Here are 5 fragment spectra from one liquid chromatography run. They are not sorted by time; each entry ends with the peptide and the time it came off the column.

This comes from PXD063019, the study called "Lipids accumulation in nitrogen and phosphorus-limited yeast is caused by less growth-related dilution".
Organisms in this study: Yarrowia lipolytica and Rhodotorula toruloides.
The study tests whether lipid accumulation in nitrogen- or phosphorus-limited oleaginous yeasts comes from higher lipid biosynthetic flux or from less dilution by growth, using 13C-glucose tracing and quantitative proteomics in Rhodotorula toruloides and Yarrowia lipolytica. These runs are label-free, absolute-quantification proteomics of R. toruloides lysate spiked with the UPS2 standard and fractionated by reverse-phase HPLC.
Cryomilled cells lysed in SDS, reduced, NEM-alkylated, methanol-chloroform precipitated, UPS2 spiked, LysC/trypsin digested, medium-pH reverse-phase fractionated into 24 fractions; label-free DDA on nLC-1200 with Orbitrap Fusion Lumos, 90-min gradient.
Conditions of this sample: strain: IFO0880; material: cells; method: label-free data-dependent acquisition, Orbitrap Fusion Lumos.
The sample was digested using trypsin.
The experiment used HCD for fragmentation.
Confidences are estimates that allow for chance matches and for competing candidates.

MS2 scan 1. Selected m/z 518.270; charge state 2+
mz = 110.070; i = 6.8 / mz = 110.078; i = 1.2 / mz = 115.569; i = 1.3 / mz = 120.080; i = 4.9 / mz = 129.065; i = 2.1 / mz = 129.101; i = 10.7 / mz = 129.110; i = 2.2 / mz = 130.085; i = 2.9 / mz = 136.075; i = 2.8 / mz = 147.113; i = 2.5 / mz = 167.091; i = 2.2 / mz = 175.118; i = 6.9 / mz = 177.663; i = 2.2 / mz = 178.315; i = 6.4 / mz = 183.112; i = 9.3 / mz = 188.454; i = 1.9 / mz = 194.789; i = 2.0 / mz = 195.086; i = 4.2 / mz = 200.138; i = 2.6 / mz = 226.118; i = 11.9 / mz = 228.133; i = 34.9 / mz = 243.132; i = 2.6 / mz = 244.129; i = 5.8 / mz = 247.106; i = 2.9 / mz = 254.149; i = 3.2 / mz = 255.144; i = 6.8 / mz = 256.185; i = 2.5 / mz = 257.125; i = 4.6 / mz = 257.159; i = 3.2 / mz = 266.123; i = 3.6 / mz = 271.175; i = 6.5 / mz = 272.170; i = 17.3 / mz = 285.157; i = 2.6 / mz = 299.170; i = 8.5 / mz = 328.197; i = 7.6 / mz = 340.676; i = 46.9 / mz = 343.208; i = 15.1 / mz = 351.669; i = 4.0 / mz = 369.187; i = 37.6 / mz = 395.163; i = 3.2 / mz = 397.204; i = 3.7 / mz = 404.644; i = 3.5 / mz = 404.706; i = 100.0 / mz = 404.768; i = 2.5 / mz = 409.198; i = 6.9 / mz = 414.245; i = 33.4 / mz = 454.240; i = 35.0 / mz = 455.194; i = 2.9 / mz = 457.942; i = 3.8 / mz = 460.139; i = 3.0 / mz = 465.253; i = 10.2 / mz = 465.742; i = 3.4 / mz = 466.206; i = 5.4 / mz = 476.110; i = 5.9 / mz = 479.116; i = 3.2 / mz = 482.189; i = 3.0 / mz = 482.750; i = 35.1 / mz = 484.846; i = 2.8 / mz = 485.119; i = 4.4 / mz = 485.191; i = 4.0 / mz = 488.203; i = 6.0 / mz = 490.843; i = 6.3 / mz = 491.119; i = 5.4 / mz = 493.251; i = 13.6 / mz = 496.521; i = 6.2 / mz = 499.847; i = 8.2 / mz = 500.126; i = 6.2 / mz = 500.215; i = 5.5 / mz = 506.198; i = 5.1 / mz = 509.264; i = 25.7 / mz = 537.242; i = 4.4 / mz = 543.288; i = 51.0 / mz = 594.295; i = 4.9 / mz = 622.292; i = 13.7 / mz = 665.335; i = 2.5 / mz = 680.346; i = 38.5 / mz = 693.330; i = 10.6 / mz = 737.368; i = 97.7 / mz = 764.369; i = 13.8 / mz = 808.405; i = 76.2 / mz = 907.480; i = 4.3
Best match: AGVAGHEAAPR
Probability: 99%
Identified fragments:
| m/z | ion |
|---|---|
| 175.118 | y1 |
| 272.170 | y2 |
| 343.208 | y3 |
| 414.245 | y4 |
| 543.288 | y5 |
| 680.346 | y6 |
| 340.676 | y6 2+ |
| 737.368 | y7 |
| 369.187 | y7 2+ |
| 808.405 | y8 |
| 404.706 | y8 2+ |
| 907.480 | y9 |
| 454.240 | y9 2+ |
| 482.750 | y10 2+ |
| 129.065 | b2 |
| 228.133 | b3 |
| 299.170 | b4 |
| 493.251 | b6 |
| 622.292 | b7 |
| 693.330 | b8 |
| 764.369 | b9 |
| 255.144 | y2-NH3 |
| 200.138 | a3 |
| 271.175 | a4 |
| 465.253 | a6 |
| 594.295 | a7 |
| 665.335 | a8 |
| 509.264 | precursor-H2O 2+ |
| 167.091 | internal GH-CO |
| 195.086 | internal GH |
| 266.123 | internal AGH |
| 285.157 | internal GVAG |
| 110.070 | H immonium |
RT: 20.6 min

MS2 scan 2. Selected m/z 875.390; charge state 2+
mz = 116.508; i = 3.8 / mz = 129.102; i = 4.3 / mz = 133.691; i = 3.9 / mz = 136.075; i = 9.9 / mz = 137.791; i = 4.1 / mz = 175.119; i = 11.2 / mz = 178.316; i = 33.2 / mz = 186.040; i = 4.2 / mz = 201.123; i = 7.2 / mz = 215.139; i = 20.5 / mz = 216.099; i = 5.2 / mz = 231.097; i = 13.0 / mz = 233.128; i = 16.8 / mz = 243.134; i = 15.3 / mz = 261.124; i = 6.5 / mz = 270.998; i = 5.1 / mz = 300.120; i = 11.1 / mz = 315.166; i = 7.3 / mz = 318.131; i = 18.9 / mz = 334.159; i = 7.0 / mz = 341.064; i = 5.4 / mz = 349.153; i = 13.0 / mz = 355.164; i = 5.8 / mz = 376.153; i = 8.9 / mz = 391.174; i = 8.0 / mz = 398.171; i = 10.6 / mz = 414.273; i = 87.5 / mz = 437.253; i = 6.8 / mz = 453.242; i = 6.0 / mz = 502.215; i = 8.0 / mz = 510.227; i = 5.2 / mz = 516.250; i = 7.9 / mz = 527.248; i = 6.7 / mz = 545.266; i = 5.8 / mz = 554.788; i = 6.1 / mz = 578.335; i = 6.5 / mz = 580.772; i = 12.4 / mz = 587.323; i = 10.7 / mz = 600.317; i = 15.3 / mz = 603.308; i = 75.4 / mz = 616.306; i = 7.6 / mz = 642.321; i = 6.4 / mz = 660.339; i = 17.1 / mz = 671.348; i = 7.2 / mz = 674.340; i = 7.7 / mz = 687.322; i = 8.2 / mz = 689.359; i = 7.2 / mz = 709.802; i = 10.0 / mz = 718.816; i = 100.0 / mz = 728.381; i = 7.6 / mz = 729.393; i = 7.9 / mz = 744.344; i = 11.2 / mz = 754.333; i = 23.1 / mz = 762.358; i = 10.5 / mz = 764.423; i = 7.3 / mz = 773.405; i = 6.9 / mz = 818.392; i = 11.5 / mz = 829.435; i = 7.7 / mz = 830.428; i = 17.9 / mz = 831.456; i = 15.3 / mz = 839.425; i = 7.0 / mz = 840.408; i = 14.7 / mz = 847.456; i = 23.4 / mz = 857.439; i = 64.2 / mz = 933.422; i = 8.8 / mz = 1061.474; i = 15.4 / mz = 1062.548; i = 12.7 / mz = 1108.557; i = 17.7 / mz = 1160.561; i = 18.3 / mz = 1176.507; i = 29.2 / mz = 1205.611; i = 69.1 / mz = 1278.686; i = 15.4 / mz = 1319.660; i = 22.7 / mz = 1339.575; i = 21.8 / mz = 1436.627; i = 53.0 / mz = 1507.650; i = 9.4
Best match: ELAPYDQDW[Dioxidation]YYVR
Probability: 90%
Identified fragments:
| m/z | ion |
|---|---|
| 175.119 | y1 |
| 437.253 | y3 |
| 600.317 | y4 |
| 818.392 | y5 |
| 933.422 | y6 |
| 1061.474 | y7 |
| 1176.507 | y8 |
| 1339.575 | y9 |
| 1436.627 | y10 |
| 718.816 | y10 2+ |
| 1507.650 | y11 |
| 754.333 | y11 2+ |
| 243.134 | b2 |
| 709.802 | y10-H2O 2+ |
| 215.139 | a2 |
| 376.153 | internal PYD |
| 136.075 | Y immonium |
RT: 65.7 min

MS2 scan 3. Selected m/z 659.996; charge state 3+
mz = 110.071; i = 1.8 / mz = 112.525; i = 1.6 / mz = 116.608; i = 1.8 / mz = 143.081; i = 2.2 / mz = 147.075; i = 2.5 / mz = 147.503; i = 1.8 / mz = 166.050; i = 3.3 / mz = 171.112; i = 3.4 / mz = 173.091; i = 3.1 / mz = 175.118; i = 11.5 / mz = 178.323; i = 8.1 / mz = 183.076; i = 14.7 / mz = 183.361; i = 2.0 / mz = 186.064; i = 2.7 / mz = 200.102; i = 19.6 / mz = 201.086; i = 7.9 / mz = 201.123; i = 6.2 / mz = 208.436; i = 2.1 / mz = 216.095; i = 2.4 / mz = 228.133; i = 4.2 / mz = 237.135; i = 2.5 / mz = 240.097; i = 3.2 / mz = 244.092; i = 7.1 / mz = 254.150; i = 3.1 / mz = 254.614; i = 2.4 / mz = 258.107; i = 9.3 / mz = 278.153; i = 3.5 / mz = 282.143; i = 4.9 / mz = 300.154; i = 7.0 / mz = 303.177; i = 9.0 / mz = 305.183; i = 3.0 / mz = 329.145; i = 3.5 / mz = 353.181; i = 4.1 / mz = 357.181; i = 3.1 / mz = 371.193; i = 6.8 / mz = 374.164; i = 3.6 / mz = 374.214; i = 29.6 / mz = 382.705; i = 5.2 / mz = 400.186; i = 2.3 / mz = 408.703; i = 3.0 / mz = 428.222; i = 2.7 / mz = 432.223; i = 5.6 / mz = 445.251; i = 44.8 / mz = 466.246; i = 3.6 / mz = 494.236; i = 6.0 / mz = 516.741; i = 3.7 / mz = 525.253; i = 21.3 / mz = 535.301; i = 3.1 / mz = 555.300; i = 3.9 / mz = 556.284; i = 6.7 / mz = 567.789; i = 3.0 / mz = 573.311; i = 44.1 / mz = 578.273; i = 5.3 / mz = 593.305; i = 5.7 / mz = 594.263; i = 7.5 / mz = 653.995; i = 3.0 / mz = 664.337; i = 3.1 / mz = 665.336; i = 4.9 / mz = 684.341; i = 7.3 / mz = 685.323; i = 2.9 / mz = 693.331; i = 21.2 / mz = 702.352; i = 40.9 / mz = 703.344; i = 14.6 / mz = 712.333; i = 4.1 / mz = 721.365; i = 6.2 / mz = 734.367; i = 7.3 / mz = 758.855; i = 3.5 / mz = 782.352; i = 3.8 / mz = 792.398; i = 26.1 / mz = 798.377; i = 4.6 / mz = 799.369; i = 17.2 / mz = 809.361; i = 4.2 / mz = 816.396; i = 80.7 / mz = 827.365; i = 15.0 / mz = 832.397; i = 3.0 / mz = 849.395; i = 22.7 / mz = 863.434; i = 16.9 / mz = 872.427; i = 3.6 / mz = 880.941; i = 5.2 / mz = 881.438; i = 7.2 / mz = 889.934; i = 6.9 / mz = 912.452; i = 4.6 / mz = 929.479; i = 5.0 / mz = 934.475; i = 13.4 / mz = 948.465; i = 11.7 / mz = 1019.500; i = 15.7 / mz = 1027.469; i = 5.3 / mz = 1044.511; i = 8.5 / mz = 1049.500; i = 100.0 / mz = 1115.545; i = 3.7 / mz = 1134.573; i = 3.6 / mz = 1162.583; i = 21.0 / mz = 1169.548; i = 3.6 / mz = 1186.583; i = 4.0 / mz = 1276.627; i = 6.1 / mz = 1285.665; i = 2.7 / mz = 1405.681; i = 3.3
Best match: AQEGAHVVAADINEQAAQR
Probability: 99%
Identified fragments:
| m/z | ion |
|---|---|
| 175.118 | y1 |
| 303.177 | y2 |
| 374.214 | y3 |
| 445.251 | y4 |
| 573.311 | y5 |
| 702.352 | y6 |
| 816.396 | y7 |
| 408.703 | y7 2+ |
| 929.479 | y8 |
| 1044.511 | y9 |
| 1115.545 | y10 |
| 1186.583 | y11 |
| 889.934 | y17 2+ |
| 200.102 | b2 |
| 329.145 | b3 |
| 594.263 | b6 |
| 693.331 | b7 |
| 792.398 | b8 |
| 863.434 | b9 |
| 432.223 | b9 2+ |
| 934.475 | b10 |
| 1049.500 | b11 |
| 525.253 | b11 2+ |
| 1162.583 | b12 |
| 1276.627 | b13 |
| 1405.681 | b14 |
| 703.344 | b14 2+ |
| 428.222 | y4-NH3 |
| 556.284 | y5-NH3 |
| 684.341 | y6-H2O |
| 685.323 | y6-NH3 |
| 798.377 | y7-H2O |
| 799.369 | y7-NH3 |
| 400.186 | y7-NH3 2+ |
| 912.452 | y8-NH3 |
| 1027.469 | y9-NH3 |
| 1169.548 | y11-NH3 |
| 880.941 | y17-H2O 2+ |
| 881.438 | y17-NH3 2+ |
| 183.076 | b2-NH3 |
| 516.741 | b11-NH3 2+ |
| 758.855 | b15-NH3 2+ |
| 665.336 | a7 |
| 653.995 | precursor-H2O 3+ |
| 143.081 | internal AA |
| 171.112 | internal VA |
| 228.133 | internal IN |
| 237.135 | internal HV |
| 240.097 | internal QE-H2O |
| 244.092 | internal NE |
| 258.107 | internal QE |
| 300.154 | internal ADI |
| 371.193 | internal AADI |
| 110.071 | H immonium |
RT: 34.9 min

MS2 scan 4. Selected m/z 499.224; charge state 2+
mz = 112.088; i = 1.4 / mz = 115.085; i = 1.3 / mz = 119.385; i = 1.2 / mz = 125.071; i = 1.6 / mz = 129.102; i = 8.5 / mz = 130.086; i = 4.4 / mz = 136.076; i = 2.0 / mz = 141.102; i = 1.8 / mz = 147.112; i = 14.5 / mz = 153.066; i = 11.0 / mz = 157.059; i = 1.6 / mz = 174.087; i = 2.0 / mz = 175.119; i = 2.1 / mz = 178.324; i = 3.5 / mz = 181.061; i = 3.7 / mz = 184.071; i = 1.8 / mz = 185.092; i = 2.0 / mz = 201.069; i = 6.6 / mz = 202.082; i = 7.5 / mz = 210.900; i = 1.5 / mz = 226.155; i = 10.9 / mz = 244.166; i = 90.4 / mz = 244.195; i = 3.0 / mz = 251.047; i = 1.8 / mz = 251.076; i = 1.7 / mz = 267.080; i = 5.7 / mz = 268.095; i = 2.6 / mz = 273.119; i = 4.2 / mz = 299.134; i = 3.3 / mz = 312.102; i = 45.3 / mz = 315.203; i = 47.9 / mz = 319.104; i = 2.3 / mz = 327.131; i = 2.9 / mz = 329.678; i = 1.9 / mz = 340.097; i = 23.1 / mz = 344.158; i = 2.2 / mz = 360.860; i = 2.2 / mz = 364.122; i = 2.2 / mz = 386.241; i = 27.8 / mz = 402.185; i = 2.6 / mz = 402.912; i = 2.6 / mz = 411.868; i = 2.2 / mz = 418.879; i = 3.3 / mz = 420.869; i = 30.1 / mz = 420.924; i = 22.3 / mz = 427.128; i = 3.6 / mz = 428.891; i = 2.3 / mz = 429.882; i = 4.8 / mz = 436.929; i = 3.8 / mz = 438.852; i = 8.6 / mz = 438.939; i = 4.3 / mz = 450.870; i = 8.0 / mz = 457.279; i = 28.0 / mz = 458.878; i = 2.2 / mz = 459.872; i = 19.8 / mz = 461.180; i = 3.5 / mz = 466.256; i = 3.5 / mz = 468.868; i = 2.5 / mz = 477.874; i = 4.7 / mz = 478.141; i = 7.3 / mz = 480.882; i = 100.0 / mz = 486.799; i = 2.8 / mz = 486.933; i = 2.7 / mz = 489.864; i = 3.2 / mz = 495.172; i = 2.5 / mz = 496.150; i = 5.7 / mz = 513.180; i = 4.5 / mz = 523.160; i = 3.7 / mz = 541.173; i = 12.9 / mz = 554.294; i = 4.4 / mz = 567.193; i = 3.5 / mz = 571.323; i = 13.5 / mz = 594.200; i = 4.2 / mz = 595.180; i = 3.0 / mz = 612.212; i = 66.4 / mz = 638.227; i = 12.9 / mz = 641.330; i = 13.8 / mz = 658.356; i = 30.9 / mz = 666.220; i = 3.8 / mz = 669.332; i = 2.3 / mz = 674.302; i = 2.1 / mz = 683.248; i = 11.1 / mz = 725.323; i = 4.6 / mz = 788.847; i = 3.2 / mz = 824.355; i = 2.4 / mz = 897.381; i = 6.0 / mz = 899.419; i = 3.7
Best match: [Glu->pyro-Glu]-EC[Nethylmaleimide]SNAAAPK
Probability: 90%
Identified fragments:
| m/z | ion |
|---|---|
| 147.112 | y1 |
| 244.166 | y2 |
| 315.203 | y3 |
| 386.241 | y4 |
| 457.279 | y5 |
| 571.323 | y6 |
| 658.356 | y7 |
| 329.678 | y7 2+ |
| 340.097 | b2 |
| 427.128 | b3 |
| 541.173 | b4 |
| 612.212 | b5 |
| 683.248 | b6 |
| 129.102 | y1-H2O |
| 130.086 | y1-NH3 |
| 226.155 | y2-H2O |
| 554.294 | y6-NH3 |
| 641.330 | y7-NH3 |
| 523.160 | b4-H2O |
| 594.200 | b5-H2O |
| 595.180 | b5-NH3 |
| 666.220 | b6-NH3 |
| 312.102 | a2 |
| 513.180 | a4 |
| 174.087 | internal SN-CO |
| 184.071 | internal SN-H2O |
| 202.082 | internal SN |
| 273.119 | internal SNA |
| 344.158 | internal SNAA |
RT: 18.5 min

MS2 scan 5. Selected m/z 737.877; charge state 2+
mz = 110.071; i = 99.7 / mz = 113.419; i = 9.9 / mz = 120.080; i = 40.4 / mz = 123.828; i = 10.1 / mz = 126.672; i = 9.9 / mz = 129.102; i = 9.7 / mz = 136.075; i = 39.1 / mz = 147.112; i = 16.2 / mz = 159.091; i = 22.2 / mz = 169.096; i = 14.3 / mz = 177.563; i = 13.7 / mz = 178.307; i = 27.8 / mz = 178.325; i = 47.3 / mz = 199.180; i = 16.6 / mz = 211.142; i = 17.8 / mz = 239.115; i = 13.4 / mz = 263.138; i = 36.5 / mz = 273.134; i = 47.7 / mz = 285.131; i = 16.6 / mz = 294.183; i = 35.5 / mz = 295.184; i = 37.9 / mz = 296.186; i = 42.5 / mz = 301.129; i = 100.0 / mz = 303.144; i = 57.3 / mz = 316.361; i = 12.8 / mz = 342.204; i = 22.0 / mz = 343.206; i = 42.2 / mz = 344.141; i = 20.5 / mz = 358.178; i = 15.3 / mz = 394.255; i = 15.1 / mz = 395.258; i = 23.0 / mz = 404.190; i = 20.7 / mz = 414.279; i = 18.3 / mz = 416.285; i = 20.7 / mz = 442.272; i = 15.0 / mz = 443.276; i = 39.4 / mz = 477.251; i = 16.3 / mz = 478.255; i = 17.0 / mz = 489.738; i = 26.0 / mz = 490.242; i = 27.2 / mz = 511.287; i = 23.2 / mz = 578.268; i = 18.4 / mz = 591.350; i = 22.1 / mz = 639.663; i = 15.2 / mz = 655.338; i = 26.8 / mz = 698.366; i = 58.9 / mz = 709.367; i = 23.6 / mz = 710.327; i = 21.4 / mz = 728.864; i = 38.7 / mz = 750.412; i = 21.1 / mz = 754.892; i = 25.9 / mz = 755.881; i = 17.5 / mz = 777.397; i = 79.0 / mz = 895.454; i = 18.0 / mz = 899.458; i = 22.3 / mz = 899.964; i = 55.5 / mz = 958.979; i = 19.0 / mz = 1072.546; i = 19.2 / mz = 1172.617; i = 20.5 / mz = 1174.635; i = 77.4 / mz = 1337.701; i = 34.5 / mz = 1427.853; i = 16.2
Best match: HYALNVPLYTHF
Probability: 99%
Identified fragments:
| m/z | ion |
|---|---|
| 303.144 | y2 |
| 404.190 | y3 |
| 777.397 | y6 |
| 1174.635 | y10 |
| 1337.701 | y11 |
| 301.129 | b2 |
| 698.366 | b6 |
| 1172.617 | b10 |
| 655.338 | b11 2+ |
| 273.134 | a2 |
| 728.864 | precursor-H2O 2+ |
| 239.115 | internal TH |
| 110.071 | H immonium |
| 120.080 | F immonium |
| 136.075 | Y immonium |
RT: 70.1 min